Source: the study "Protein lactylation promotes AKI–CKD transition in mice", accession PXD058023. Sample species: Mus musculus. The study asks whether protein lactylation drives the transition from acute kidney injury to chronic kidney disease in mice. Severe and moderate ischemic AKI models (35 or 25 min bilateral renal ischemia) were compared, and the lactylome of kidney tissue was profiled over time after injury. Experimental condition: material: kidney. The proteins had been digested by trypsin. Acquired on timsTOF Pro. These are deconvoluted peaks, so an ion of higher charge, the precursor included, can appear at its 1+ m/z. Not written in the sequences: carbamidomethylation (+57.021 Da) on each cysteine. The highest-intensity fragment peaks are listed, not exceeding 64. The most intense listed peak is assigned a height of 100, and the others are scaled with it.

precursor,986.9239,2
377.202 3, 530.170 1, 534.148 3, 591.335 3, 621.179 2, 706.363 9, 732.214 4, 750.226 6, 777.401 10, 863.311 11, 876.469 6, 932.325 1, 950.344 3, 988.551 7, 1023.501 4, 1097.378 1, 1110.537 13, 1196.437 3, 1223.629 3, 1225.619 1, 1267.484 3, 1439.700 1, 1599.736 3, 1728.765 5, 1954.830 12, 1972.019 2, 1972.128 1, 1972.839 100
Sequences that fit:
  DEECSELSM[Oxidation]VADK[hydroxyisobutyryl]TEK (0.90)
Mods: oxidation on M9 and hydroxyisobutyrylation on K13; Theoretical neutral mass: 1971.8289 Da; Precursor mass error: +2.2 ppm; Matched intensity: 89%; Backbone bonds with an ion: 12 of 15; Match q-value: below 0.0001
Identified fragments: 377.202 y3; 591.335 y4; 706.363 y5; 777.401 y6; 876.469 y7; 1023.501 y8; 1110.537 y9; 1223.629 y10; 1439.700 y12; 1599.736 y13; 1728.765 y14; 534.148 b4; 621.179 b5; 750.226 b6; 863.311 b7; 950.344 b8; 1097.378 b9; 1196.437 b10; 1267.484 b11; 732.214 b6-H2O; 932.325 b8-H2O; 1972.839 prec